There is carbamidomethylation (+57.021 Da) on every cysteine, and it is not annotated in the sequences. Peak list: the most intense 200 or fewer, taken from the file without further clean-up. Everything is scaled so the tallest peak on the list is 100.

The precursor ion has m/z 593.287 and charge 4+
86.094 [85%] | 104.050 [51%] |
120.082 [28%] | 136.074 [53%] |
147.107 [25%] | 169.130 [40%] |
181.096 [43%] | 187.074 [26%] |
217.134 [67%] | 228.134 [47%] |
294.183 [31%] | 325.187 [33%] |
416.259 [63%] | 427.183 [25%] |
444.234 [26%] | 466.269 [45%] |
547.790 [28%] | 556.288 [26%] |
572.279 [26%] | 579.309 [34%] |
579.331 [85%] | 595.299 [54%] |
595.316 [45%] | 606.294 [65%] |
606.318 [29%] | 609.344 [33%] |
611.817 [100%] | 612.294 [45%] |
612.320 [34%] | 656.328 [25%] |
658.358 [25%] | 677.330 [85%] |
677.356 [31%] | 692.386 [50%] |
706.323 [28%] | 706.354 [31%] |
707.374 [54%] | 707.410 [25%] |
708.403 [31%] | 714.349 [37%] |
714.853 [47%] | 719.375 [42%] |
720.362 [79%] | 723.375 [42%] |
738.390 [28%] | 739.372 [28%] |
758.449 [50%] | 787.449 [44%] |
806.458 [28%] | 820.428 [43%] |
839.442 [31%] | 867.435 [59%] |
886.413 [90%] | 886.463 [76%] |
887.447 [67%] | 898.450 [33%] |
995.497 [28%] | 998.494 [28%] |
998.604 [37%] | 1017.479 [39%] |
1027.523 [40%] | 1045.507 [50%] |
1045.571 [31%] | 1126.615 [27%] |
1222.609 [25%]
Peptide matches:
1. INQEEQRPVQMMYQEATFK	confident, 99%
Theoretical neutral mass: 2369.1144 Da; Explained intensity: 31%; Bond coverage: 10 of 18; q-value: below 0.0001; Protein: Serpin B9 (SERPINB9, P50453); Protein positions: 187-205; Precursor neutral mass: 2369.119 Da
Peak assignments:
ion	m/z
b10++	611.817
L/I immonium	86.094
b11++	677.330
Y immonium	136.074
M immonium	104.050
b2+	228.134
y4+	466.269
y5+	595.316
y6+	723.375
y8+	1017.479
b10++ iso1	612.320
b7+	898.450
internal PVQ	325.187
y2+	294.183
y6-NH3+	706.354
b8+	995.497
F immonium	120.082
b9++	547.790
b10+	1222.609

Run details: Organism(s): Homo sapiens. The sample: material: induced pluripotent stem cells; strain: 32R1-P32. Proteins were digested with trypsin. Mass spectrometer: TripleTOF 5600.